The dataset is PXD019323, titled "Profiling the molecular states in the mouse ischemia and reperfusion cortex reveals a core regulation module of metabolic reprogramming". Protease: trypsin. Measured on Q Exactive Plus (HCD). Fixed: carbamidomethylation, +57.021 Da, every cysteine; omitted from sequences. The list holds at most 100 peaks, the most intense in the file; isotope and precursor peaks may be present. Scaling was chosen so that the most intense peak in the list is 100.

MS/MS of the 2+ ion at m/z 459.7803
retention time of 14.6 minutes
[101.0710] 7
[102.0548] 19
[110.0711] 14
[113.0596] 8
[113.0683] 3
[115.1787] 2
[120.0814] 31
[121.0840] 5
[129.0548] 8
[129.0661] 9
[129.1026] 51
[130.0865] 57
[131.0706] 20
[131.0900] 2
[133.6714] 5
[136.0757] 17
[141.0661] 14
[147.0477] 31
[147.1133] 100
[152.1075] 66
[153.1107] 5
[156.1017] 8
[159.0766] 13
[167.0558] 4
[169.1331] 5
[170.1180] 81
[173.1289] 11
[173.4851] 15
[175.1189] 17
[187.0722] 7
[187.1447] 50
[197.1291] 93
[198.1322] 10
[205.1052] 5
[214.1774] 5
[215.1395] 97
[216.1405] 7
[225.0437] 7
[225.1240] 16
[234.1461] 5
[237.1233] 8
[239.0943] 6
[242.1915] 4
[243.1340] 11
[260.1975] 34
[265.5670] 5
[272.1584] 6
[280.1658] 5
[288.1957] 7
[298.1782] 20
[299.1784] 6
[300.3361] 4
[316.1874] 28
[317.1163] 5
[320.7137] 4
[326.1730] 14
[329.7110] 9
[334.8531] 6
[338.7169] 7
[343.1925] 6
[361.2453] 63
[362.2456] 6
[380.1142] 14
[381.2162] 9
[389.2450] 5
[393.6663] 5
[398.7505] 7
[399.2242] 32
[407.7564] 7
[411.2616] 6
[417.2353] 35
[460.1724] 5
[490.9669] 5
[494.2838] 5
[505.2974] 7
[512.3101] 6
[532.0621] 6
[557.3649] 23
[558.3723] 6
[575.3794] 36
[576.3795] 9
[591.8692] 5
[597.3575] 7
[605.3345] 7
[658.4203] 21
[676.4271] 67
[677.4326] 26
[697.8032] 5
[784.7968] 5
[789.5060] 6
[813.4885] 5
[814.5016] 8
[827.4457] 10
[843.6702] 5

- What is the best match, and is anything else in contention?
  ELTK[hydroxyisobutyryl]TIK [90%]

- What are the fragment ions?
  a1 (102.0548) | y1-H2O (129.1026) | y1-NH3 (130.0865) | y1-NH3 isotope (131.0900) | y1 (147.1133) | a2 (215.1395) | a2 isotope (216.1405) | b2-H2O (225.1240) | b2 (243.1340) | y2 (260.1975) | y4 2+ (288.1957) | a3 (316.1874) | b3-H2O (326.1730) | y5-H2O 2+ (329.7110) | y5 2+ (338.7169) | y3 (361.2453) | y3 isotope (362.2456) | int TK[hydroxyisobutyryl]T-H2O (399.2242) | int TK[hydroxyisobutyryl]T (417.2353) | y4-H2O (557.3649) | y4-H2O isotope (558.3723) | y4 (575.3794) | y4 isotope (576.3795) | y5-H2O (658.4203) | y5 (676.4271) | y5 isotope (677.4326) | y6 (789.5060)

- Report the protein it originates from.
  Cullin-2 (Cul2, Q9D4H8), residues 609 to 615.